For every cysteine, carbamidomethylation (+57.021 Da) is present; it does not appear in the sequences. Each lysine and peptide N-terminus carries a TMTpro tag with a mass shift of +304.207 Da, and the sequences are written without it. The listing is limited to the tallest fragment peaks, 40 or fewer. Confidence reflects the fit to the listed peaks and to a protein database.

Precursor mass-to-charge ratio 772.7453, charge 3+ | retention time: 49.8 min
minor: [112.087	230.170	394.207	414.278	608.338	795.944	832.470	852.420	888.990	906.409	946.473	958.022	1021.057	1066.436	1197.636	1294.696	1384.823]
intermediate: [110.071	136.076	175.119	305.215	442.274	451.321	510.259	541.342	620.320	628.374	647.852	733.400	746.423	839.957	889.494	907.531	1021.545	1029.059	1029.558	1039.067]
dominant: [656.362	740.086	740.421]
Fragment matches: 175.119 = y1+, 733.400 = y6+, 832.470 = y7+, 656.362 = y11++, 442.274 = b1+, 541.342 = b2+, 628.374 = b3+, 1197.636 = y10-NH3+, 1294.696 = y11-NH3+, 647.852 = y11-NH3++, 795.944 = y14-H3PO4++, 907.531 = b6-H3PO4+, 414.278 = a1+, 740.086 = prec-H3PO4+++, 110.071 = Imm-H, 112.087 = Imm-R-NH3, 136.076 = Imm-Y, 305.215 = whole tag, 740.421 = prec-H3PO4+++ 13C
Top candidate: HVSPVT(ph)PPREVPIYANR
Confidence: 90%
PTMs: phosphorylation on T6 | Elemental formula: C95[13C]7H164N27[15N]2O30P | Calculated mass: 2315.2112 Da | Precursor mass error: +1.2 ppm | Backbone bonds with an ion: 7 of 16 | Protein's organism: Homo sapiens

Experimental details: The biological source of the sample is Homo sapiens. Sample details: strain: HEC-50B; material: cells; time: 12 days culture; extract: phosphopeptides (Fe-NTA enrichment); mixed conditions: wild type and MAPK14 knockout, 2D monolayer and 3D spheroid; fraction: 3. Digestion of the proteins employed trypsin. Spectra from Orbitrap Exploris 480, fragmentation method HCD.